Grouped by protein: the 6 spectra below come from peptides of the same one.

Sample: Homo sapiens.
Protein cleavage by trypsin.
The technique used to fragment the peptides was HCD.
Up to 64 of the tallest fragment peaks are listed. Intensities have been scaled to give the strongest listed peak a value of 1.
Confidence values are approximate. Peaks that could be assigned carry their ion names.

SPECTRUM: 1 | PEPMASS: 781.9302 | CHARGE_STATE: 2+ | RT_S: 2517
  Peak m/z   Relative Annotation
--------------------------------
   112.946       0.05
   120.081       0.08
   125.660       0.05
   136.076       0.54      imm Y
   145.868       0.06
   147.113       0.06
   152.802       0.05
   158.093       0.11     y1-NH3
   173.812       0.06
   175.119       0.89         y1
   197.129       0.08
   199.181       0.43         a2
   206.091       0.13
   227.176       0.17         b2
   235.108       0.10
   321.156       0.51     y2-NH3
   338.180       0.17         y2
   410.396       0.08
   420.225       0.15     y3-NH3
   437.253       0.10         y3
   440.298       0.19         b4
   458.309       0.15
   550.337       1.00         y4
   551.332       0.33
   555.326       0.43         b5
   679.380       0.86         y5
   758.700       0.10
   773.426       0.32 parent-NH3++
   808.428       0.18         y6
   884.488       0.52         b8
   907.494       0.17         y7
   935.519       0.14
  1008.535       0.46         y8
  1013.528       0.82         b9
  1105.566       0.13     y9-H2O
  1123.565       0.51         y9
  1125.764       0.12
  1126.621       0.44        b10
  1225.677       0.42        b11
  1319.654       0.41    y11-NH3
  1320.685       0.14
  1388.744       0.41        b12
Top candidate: LIGRDTVEEIVYR
ID confidence: confident, 99%

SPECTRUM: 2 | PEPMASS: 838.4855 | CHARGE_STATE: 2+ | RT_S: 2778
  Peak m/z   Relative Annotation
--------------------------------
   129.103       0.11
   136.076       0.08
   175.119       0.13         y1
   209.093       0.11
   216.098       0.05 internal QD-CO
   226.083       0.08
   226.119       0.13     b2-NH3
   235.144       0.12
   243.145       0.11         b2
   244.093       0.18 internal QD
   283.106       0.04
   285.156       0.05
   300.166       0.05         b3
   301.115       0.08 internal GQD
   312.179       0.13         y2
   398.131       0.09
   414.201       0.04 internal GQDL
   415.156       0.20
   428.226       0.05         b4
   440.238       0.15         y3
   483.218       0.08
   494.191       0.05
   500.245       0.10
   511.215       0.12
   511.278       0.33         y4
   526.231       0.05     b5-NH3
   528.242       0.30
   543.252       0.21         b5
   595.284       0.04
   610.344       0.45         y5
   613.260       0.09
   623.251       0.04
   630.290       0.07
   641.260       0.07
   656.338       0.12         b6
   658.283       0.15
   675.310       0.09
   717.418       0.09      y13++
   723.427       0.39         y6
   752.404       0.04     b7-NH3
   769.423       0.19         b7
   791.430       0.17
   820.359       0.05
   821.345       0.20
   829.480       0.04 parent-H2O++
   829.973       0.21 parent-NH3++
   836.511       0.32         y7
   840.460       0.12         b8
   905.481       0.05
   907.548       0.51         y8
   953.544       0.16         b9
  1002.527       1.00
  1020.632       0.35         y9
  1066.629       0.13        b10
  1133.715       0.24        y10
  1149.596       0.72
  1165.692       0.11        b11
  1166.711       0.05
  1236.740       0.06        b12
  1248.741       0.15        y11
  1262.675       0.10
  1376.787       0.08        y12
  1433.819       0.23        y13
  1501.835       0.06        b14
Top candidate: NKGQDLLALIVAQHR
ID confidence: confident, 99%

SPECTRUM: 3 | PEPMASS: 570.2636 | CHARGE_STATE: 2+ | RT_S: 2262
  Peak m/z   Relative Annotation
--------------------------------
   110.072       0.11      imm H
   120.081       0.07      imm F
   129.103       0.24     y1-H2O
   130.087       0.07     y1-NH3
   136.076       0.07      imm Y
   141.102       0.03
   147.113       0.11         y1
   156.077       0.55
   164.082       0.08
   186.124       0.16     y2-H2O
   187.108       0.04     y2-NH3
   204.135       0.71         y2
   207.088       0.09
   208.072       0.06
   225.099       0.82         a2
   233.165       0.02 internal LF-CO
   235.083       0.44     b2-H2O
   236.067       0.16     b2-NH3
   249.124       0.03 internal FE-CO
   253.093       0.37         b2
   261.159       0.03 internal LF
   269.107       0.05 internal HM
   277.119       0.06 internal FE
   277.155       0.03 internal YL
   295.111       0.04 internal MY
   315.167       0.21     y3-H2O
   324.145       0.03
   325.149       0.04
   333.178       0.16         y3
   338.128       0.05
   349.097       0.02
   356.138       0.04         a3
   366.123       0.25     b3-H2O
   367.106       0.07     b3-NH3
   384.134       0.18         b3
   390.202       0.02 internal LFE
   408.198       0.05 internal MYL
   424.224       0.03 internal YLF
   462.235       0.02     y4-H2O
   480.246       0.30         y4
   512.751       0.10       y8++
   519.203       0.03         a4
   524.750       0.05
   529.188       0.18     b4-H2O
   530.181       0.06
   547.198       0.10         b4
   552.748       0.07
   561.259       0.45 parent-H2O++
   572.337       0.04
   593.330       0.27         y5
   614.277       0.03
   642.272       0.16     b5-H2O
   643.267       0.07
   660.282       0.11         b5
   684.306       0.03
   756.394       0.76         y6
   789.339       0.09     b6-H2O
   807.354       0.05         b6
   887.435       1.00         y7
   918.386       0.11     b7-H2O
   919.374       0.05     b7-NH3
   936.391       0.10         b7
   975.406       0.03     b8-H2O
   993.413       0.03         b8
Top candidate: N(+0.98)HMYLFEGK
ID confidence: confident, 99%

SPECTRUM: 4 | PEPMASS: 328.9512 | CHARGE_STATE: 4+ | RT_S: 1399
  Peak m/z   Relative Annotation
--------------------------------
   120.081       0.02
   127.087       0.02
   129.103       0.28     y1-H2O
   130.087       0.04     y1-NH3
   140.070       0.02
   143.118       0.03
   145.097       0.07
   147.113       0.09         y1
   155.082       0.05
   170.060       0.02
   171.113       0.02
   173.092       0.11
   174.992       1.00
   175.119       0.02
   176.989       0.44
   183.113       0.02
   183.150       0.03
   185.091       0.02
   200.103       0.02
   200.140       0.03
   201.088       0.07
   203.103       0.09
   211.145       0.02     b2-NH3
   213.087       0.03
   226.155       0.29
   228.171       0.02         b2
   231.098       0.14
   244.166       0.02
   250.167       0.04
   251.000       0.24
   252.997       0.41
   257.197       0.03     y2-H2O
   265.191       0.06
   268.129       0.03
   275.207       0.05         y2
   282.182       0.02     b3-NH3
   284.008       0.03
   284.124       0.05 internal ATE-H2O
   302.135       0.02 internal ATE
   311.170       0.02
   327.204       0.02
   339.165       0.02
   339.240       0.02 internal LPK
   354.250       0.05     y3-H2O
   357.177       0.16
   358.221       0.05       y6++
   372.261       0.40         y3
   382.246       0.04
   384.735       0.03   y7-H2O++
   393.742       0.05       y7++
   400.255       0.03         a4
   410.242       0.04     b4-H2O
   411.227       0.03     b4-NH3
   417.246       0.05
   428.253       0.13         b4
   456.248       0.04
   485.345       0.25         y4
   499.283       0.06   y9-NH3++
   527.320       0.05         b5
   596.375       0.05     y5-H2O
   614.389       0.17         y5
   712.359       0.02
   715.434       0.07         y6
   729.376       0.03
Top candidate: VKAEVATELPKK
ID confidence: confident, 99%

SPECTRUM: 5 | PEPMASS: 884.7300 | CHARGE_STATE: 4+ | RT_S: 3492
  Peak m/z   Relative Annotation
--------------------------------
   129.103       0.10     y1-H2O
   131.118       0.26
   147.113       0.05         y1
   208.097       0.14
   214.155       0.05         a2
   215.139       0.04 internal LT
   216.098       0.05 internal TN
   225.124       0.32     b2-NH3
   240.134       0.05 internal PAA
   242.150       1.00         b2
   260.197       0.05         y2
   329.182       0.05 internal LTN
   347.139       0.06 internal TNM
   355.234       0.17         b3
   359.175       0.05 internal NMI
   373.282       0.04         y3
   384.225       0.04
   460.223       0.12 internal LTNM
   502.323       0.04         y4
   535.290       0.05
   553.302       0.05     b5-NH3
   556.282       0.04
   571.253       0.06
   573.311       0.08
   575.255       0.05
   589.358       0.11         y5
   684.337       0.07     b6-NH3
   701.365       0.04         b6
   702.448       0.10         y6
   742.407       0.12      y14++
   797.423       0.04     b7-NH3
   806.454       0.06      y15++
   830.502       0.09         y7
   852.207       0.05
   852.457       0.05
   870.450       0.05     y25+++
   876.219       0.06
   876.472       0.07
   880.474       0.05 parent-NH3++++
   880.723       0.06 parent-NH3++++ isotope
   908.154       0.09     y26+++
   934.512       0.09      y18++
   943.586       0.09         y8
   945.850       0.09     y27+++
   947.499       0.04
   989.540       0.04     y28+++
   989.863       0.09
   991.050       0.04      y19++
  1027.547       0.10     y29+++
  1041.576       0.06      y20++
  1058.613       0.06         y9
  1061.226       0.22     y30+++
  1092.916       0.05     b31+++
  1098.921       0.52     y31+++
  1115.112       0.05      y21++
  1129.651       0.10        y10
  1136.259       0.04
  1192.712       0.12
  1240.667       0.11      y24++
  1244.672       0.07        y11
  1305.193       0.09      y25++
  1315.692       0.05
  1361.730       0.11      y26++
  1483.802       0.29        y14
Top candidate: LQLTNMIIEGGHFTLGAQKPAADADLQLSEILK
ID confidence: confident, 99%

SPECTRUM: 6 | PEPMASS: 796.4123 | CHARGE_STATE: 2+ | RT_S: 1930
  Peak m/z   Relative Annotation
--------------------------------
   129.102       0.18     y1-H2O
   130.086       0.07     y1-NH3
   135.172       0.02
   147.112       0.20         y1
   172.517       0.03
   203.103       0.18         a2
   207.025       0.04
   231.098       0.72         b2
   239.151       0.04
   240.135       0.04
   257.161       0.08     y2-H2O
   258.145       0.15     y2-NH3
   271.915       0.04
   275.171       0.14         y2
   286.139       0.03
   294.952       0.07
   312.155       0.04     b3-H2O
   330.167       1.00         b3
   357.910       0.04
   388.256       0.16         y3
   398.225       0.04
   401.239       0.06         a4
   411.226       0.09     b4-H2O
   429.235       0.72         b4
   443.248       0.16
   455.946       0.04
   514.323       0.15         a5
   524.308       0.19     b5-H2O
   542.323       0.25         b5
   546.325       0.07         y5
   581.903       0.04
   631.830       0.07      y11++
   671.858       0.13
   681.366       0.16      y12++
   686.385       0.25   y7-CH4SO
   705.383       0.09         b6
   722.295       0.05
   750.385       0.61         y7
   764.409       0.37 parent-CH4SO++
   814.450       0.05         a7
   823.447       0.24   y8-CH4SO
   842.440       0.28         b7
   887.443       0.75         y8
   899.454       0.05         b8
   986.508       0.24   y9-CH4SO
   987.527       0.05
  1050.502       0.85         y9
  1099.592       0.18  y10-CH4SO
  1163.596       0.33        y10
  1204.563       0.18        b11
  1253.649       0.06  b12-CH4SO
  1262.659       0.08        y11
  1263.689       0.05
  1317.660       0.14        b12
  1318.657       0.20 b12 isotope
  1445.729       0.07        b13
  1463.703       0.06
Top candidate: TEVVIYHGM(+15.99)SALQK
ID confidence: confident, 99%

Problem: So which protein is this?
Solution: Chromodomain-helicase-DNA-binding protein 1-like (CHD1L, Q86WJ1).

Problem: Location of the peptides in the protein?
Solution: VKAEVATELPKK (262-273), TEVVIYHGMSALQK (274-287), LIGRDTVEEIVYR (469-481), LQLTNMIIEGGHFTLGAQKPAADADLQLSEILK (487-519), NHMYLFEGK (570-578), NKGQDLLALIVAQHR (792-806).

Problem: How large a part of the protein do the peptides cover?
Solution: The covered part amounts to 96 of 897 residues (11%).